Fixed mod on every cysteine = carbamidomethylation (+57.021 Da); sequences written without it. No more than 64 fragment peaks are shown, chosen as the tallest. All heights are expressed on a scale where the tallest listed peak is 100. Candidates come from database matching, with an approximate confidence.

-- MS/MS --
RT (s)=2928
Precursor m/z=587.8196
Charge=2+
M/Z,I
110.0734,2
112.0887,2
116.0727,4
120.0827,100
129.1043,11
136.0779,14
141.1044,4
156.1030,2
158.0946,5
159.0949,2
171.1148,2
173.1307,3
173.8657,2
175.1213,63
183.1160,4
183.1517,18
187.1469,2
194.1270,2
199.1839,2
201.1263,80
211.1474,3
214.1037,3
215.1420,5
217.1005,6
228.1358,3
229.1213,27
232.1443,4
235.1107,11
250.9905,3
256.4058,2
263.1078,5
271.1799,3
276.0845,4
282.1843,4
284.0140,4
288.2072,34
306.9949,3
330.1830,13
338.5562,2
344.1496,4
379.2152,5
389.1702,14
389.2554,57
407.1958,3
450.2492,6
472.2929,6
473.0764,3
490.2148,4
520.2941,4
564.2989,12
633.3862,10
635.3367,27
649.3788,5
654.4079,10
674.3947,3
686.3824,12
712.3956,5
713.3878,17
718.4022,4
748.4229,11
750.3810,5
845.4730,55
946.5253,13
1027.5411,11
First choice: DITPIANAFGR (very strong, 99%)
Formula: C52H83N15O16
Precursor error: +8.9 ppm
Cleavages seen: 9 of 10
From protein: Cytochrome P450 2C18 (CYP2C18, P33260)
Location: 468-478
Order not shown by the fragments: D1-I2
Peak assignments: {"112.0887": "imm. R-NH3", "120.0827": "imm. F", "158.0946": "y1-NH3+", "175.1213": "y1+", "183.1517": "internal PI-CO", "187.1469": "internal IT-CO", "201.1263": "a2+", "211.1474": "internal PI", "215.1420": "internal IT", "229.1213": "b2+", "232.1443": "y2+", "282.1843": "internal PIA", "379.2152": "y3+", "450.2492": "y4+", "564.2989": "y5+", "635.3367": "y6+", "748.4229": "y7+", "845.4730": "y8+", "946.5253": "y9+"}

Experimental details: Sample organism: Homo sapiens. Method used for fragmentation: HCD.